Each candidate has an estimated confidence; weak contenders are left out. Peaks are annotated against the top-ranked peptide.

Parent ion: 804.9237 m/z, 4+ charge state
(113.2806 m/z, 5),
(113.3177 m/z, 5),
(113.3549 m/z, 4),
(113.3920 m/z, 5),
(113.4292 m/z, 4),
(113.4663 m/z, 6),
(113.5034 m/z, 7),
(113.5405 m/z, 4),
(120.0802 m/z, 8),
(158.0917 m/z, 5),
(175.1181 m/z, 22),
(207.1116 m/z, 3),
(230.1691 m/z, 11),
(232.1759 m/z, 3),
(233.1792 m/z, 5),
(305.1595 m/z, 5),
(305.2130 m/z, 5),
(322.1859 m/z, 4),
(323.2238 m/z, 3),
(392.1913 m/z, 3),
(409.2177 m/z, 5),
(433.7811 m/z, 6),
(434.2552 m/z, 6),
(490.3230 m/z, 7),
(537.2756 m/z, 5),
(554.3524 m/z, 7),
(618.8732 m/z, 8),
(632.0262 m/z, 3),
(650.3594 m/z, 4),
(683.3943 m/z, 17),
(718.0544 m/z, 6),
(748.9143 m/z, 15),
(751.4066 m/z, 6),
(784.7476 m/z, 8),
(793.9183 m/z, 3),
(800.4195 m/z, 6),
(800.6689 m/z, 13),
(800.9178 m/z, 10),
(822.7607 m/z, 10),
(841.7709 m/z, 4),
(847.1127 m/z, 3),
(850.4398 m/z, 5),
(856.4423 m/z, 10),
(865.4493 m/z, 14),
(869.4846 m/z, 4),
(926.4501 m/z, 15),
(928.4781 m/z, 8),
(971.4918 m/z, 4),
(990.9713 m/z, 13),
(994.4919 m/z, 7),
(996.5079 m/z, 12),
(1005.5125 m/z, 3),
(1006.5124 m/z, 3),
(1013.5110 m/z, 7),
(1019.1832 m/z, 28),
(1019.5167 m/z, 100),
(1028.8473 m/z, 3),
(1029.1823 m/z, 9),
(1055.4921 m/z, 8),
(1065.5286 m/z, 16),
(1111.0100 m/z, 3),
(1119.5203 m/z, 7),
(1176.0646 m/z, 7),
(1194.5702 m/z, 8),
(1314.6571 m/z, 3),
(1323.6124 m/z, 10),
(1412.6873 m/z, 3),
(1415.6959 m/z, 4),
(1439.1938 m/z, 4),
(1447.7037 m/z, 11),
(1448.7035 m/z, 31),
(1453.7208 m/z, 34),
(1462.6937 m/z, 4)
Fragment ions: y1 175.1181, y2 322.1859, y3 409.2177, y4 537.2756, y5 650.3594, y6 751.4066, y7 865.4493, y8 994.4919, y9 1065.5286, y10 1194.5702, y11 1323.6124, y15^2 926.4501, y16^2 990.9713, y17^2 1055.4921, y18^2 1119.5203, y19^2 1176.0646, y20^3 928.4781, b1 434.2552, b2^2 433.7811, b3^2 490.3230, b4^2 554.3524, b5^2 618.8732, b6^2 683.3943, b7^2 748.9143, b9^2 869.4846, b10^3 632.0262, b12^3 718.0544, b14^3 784.7476, b15^3 822.7607, b16^3 856.4423, y1-NH3 158.0917, y2-NH3 305.1595, y3-NH3 392.1913, y12-NH3 1462.6937, y18-NH3^2 1111.0100, parent-H2O^4 800.4195, parent-NH3^4 800.6689, imm. F 120.0802, cleaved tag 305.2130, parent-NH3^4 13C 800.9178
Proposed peptide: (+304.21)-EK(+304.21)LQEEMLQREEAENTLQSFR
Estimated probability: 99%
Other possibilities: -
Mods: a TMTpro tag on the N-terminus and a TMTpro tag on K2 | Molecular formula: C125[13C]14H228N34[15N]4O46S | Intensity explained: 49% | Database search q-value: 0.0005 | From protein: Vimentin (VIM, P08670) | Measured neutral mass: 3215.666 Da | Residues whose order the peaks leave open: L8-Q9

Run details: The sample was taken from Homo sapiens. The proteins underwent trypsin digestion. Which instrument and fragmentation? Orbitrap Exploris 480 and HCD.